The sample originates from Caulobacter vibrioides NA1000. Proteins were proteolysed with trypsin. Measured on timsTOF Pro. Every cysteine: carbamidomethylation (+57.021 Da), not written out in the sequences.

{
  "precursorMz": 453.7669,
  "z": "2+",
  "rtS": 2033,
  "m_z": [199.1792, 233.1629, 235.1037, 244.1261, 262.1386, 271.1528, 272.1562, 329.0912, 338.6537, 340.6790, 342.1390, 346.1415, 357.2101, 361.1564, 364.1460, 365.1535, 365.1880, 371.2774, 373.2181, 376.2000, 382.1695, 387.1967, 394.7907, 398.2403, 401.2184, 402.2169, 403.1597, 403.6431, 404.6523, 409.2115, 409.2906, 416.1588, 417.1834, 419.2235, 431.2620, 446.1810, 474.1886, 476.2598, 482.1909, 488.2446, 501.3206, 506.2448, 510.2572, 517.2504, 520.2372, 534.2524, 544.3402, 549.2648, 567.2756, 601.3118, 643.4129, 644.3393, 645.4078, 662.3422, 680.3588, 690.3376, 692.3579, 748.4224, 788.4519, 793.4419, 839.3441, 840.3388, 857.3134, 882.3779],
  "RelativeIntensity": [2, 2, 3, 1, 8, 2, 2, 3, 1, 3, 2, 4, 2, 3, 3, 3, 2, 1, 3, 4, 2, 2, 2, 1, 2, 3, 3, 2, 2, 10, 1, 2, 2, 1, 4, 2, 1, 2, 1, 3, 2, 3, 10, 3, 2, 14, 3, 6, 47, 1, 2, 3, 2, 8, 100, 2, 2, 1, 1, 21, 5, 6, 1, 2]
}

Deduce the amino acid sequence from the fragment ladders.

In neutral form, the 2+ precursor at m/z 453.7669 has a mass of 905.519 Da.

In the y series, reading runs from the C-terminus and begins at water plus a proton (19.018):
y2 262.1386: +243.1208 = tentatively D + K, or G + W, or R + S, order unknown
y3 409.2115: +147.0729 = F
y4 510.2572: +101.0457 = T
y5 567.2756: +57.0184 = G
y6 680.3588: +113.0832 = L/I
y7 793.4419: +113.0831 = L/I
From the last y ion to the intact peptide (MH+): 113.08 = L/I

Partial sequence: LLLGTF(243.1208 Da). I and L are not distinguished.

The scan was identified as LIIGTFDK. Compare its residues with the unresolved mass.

DK weighs 243.122, for the gap of 243.1208.
The whole peptide comes to 905.522 Da, against 905.519 measured.

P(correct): 99%
Peak annotations: a2 at 199.1792 | y2-H2O at 244.1261 | y2 at 262.1386 | y6^2 at 340.6790 | int TFD-H2O at 346.1415 | int TFD at 364.1460 | y3 at 409.2115 | y4 at 510.2572 | y5-H2O at 549.2648 | y5 at 567.2756 | b6 at 645.4078 | y6-H2O at 662.3422 | y6 at 680.3588 | y7 at 793.4419